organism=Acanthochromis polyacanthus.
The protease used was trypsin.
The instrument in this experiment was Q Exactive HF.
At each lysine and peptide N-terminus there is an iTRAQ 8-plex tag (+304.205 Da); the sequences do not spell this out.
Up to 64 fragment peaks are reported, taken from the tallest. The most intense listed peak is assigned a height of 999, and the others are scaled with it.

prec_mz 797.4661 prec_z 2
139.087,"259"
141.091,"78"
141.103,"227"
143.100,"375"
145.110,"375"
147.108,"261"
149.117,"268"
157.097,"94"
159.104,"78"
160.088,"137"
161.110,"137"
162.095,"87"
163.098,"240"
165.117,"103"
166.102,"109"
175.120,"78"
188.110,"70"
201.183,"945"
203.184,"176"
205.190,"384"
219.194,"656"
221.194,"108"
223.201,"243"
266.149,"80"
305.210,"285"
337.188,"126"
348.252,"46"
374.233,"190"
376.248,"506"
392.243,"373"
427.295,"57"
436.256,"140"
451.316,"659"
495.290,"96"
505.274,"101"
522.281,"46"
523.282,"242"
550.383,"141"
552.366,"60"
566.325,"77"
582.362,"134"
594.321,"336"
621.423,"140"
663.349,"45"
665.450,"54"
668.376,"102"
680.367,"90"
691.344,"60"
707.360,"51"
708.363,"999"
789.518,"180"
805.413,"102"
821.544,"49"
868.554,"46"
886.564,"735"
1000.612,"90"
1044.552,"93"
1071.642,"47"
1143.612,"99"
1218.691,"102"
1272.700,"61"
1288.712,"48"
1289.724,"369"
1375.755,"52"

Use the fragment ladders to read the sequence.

Converting the precursor at m/z 797.4661 (2+) to neutral mass gives 1592.918 Da.

Stepping through the y ions from the C-terminus, beginning from water plus a proton (19.018):
y1 451.316: +432.298 = K(+304.21)
y2 550.383: +99.067 = V
y3 621.423: +71.040 = A
y5 789.518: +168.095 = a gap, perhaps A + P
y6 886.564: +97.046 = P
y7 1000.612: +114.048 = N
y8 1071.642: +71.030 = A
Intact peptide (MH+) less the final y ion: 522.28 = a gap, perhaps A + M(+15.99), or M + S, after taking off the terminal +304.21

In the b series, reading runs from the N-terminus and begins at a proton (1.007):
b1 392.243: +391.236 = S with the terminal +304.21
b2 523.282: +131.039 = M
b3 594.321: +71.039 = A
b4 708.363: +114.042 = N
b5 805.413: +97.050 = P
b 1044.552: +239.139 = a gap (residues unknown)
b 1143.612: +99.060 = V
Remaining mass between the last b ion and MH+ - H2O: 432.30 = K(+304.21)

The steps fix SMANP<168.095>AVK, where a mass stands for residues that they leave open.

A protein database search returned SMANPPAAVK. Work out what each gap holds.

The gap of 168.095 is PA, calculated 168.090.
Its calculated mass is 1592.917 Da, and the precursor gives 1592.918.

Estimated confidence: near certain
Fragment assignments: 451.316 y1, 550.383 y2, 621.423 y3, 789.518 y5, 886.564 y6, 1000.612 y7, 1071.642 y8, 392.243 b1, 523.282 b2, 594.321 b3, 708.363 b4, 805.413 b5, 1044.552 b8, 1143.612 b9, 505.274 b2-H2O, 691.344 b4-NH3, 495.290 a2, 566.325 a3, 680.367 a4, 266.149 int(PPA), 337.188 int(PPAA), 436.256 int(PPAAV), 305.210 tag ion